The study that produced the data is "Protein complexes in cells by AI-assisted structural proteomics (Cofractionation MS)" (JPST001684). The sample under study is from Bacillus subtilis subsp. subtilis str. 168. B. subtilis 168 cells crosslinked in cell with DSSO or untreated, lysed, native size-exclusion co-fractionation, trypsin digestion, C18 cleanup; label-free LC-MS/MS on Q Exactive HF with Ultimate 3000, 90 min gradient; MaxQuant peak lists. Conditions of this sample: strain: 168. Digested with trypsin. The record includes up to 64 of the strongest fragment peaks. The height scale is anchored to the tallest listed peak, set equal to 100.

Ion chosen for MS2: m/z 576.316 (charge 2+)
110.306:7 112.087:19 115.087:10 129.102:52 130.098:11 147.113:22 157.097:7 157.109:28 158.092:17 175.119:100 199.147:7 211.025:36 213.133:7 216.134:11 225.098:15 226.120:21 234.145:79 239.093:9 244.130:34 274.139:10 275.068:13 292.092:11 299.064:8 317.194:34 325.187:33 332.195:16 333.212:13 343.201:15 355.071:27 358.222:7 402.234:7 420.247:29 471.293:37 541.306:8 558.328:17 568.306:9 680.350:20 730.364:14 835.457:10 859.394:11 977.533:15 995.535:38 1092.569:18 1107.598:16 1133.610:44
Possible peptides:
1. RTITPHEAAR - 90%
Formula: C48H82N18O15
Monoisotopic mass: 1150.6207 Da
Share of listed intensity explained: 29%
Cleavages seen: 4 of 9
Protein match: Type II methyltransferase M1.BsuMI (ydiO, O34939)
Position in protein: 378-387
Species: Bacillus subtilis
Measured neutral mass: 1150.617 Da
Order not shown by the fragments: T2-T4, P5-E7
Fragment ions: 175.119 = y1, 317.194 = y3, 680.350 = y6, 995.535 = y9, 835.457 = b7, 977.533 = b9, 157.109 = y1-H2O, 158.092 = y1-NH3, 112.087 = R-NH3 immonium